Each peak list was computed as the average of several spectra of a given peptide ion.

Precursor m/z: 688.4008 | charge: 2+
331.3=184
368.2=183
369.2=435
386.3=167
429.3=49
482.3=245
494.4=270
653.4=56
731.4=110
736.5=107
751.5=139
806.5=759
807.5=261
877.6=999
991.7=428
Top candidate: QSGILAAAGIYALK (very likely, 90%)
Modified residues: none
Explained intensity: 83%
Order not shown by the fragments: Q1-I4, A7-I10, A12-K14
Fragment annotation: [(877.6, "y9"), (806.5, "y8"), (369.2, "b4-NH3"), (494.4, "y4"), (807.5, "y8 13C"), (482.3, "b5-NH3"), (331.3, "y3"), (368.2, "b4-H2O"), (386.3, "b4"), (751.5, "b9-H2O")]

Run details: organism=Escherichia coli. How were the ions fragmented? By HCD. Low-resolution MS/MS; allow 0.5 m/z on fragment masses.